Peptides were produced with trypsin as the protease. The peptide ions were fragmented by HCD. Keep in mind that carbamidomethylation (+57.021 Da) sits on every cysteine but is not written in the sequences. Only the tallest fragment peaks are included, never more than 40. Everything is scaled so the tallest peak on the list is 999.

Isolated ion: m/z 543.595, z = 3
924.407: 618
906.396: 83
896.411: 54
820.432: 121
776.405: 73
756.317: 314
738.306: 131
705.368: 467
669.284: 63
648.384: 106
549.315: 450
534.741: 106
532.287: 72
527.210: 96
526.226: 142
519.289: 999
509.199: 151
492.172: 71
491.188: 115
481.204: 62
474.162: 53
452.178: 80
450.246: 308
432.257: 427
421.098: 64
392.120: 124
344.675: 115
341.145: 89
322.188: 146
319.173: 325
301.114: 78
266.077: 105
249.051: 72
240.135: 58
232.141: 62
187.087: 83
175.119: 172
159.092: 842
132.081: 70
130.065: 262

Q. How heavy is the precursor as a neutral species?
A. 1627.763 Da [(m/z − 1.00728) × 3].

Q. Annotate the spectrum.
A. 159.09 = imm. W, 175.12 = y1, 232.14 = y2, 319.17 = y3, 344.68 = y6-NH3++, 432.26 = y4, 519.29 = y5, 669.28 = b6, 705.37 = y6, 738.31 = b7-H2O, 756.32 = b7, 776.41 = y7, 896.41 = a9, 906.40 = b9-H2O, 924.41 = b9

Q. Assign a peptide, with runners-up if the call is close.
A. LESHSDSPAWSLSGR
Chance of being right: 0.99
Other possibilities: none close

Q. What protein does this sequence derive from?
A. PR domain zinc finger protein 2 (PRDM2, Q13029), residues 775 to 789.

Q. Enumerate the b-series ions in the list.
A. b6, b7 and b9.